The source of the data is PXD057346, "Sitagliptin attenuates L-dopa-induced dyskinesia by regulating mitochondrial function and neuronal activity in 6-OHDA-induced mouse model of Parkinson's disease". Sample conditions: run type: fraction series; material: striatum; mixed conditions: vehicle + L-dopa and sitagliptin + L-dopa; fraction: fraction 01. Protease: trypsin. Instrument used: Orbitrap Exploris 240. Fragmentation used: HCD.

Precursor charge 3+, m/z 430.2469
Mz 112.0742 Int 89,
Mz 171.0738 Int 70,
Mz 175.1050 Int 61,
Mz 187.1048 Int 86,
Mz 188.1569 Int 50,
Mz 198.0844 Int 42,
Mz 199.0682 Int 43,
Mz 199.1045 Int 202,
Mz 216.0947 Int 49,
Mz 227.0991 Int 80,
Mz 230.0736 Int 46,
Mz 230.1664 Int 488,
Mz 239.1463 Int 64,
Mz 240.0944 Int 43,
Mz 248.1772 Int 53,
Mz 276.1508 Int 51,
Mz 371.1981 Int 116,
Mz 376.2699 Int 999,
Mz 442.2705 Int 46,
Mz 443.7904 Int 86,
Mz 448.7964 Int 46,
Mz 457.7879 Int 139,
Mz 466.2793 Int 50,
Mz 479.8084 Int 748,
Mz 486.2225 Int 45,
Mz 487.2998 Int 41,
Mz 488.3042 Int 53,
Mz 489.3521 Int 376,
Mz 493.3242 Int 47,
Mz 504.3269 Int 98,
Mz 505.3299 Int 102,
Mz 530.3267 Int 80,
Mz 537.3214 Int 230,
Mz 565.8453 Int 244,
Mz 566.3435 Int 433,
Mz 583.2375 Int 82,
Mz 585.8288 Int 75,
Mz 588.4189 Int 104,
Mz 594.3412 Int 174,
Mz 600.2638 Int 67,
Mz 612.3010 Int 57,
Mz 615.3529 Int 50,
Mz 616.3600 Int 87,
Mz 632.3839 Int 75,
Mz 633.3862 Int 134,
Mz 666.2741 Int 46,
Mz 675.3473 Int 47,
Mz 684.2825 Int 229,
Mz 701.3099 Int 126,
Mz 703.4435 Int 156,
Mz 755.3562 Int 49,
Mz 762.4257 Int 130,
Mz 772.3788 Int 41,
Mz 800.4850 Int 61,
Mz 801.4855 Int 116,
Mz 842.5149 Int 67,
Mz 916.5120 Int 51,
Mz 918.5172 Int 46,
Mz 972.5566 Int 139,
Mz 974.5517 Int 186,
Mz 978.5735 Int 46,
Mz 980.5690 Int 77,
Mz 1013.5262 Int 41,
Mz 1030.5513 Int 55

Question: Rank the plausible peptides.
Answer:
* TNDVRDVIK[TMT6plex] | 0.99

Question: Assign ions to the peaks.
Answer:
- y1, 376.2699
- y6++, 479.8084
- whole tag, 230.1664
- y2, 489.3521
- y7++, 537.3214
- b6-NH3, 684.2825
- y8++, 594.3412
- y4, 703.4435
- b6, 701.3099
- internal DVR, 371.1981
- y3, 588.4189
- y8-NH3++, 585.8288
- y5-NH3, 842.5149
- b2, 216.0947
- internal ND, 230.0736
- internal DVRD, 486.2225
- b2-NH3, 199.0682
- b2-H2O, 198.0844

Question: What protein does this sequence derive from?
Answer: ATPase WRNIP1 (Wrnip1, Q91XU0), residues 297 to 305.

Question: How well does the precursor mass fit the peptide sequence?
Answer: Calculated m/z 430.2523 implies an error of -12.5 ppm.

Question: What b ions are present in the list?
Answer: b2 and b6.